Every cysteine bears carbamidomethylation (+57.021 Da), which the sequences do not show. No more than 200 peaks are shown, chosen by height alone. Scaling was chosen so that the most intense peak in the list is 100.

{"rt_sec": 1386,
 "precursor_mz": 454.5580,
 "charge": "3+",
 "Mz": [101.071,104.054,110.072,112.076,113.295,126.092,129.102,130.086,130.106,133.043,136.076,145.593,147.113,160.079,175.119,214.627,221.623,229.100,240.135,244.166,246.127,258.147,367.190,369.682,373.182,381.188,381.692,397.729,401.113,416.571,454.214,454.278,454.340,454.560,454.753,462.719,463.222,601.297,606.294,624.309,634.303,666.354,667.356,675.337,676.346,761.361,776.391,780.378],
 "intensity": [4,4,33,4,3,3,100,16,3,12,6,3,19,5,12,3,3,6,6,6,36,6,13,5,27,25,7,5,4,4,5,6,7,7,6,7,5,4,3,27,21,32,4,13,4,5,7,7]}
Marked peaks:
  147.113 y1 +K
  601.297 y4 +YYQ
  369.682 y5(2+) +H
  373.182 b3 +(+42.01)-RSS
  624.309 b6 +PPG
  761.361 b7 +H
  381.188 b7(2+)
  462.719 b8(2+) +Y
  129.102 y1-18
  130.086 y1-17
  258.147 y2-17
  606.294 b6-18
  454.560 precursor(3+)
  101.071 immonium Q
  110.072 immonium H
  136.076 immonium Y
  130.106 y1-18+i
  381.692 b7(2+)+i
  463.222 b8(2+)+i
Sequences that fit:
- (+42.01)-RSSPPGHYYQK - more likely than not, 80%
- something unlisted - less likely, 20%
Observed mass: 1360.652 Da

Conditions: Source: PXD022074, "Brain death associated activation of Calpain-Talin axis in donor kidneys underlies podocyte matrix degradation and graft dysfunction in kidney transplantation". The sample derives from Homo sapiens. Experimental condition: run type: fraction series; material: kidney cortex biopsy, pooled; fraction: gel slice 17. Protease used: trypsin. The instrument used was Q Exactive HF.